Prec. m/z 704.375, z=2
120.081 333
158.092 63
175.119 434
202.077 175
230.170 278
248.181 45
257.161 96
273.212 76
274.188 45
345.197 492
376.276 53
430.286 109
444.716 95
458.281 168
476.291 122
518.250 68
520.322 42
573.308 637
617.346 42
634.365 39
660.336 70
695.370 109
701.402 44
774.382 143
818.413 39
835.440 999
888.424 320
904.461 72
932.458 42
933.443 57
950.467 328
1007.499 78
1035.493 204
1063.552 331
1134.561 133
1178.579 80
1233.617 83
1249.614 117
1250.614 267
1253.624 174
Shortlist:
1) (tmt)-DIN(deam)SNNFVVR [99%]
PTMs: a TMT 6/10/11-plex tag on the N-terminus and deamidation on N3
Explained intensity: 79%
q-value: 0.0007
Residues the ladder does not order: none
Identified fragments: y1 = 175.119, y2 = 274.188, y4 = 520.322, y5 = 634.365, y7 = 835.440, y8 = 950.467, y9 = 1063.552, b1 = 345.197, b2 = 458.281, b3 = 573.308, b4 = 660.336, b5 = 774.382, b6 = 888.424, b7 = 1035.493, b8 = 1134.561, y1-17 = 158.092, y2-17 = 257.161, y5-17 = 617.346, y7-17 = 818.413, y8-18 = 932.458, y8-17 = 933.443, a2 = 430.286, a7 = 1007.499, p-18^2+ = 695.370, immonium F = 120.081, whole tag = 230.170

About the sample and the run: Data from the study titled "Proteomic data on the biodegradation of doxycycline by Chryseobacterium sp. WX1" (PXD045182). Organism(s): Chryseobacterium sp. P567. Conditions of this sample: strain: WX1; material: cells; time: 24 h; medium: doxycycline degradation medium. Peptides were generated by digestion with trypsin. Fragmentation: HCD; instrument: Orbitrap Exploris 480.